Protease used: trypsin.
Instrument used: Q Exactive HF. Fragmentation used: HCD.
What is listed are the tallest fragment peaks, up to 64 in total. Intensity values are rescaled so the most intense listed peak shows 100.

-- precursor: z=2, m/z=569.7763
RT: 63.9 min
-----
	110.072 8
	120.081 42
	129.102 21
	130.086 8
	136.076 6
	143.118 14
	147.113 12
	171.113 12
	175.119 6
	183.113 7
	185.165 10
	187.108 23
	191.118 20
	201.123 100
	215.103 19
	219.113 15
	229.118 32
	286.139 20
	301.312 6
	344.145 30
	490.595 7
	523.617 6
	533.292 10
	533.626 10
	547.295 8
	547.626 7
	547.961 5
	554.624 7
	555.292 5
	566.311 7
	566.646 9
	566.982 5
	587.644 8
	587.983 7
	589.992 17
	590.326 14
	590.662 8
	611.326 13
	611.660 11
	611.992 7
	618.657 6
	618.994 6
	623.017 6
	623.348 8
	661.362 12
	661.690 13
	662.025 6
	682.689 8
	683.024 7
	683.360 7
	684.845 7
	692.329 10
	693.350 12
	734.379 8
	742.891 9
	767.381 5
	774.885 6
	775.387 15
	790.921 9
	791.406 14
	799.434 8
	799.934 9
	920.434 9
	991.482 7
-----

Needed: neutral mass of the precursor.
It is 1137.538 Da, since (m/z − 1.00728) × 2 gives that value.

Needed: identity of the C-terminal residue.
Lysine, K.

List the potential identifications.
FAEVCEALEK, probability 99%

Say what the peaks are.
120.081 -> Imm-F; 129.102 -> y1-18; 130.086 -> y1-17; 147.113 -> y1; 191.118 -> a2; 219.113 -> b2; 692.329 -> y6; 791.406 -> y7; 920.434 -> y8; 991.482 -> y9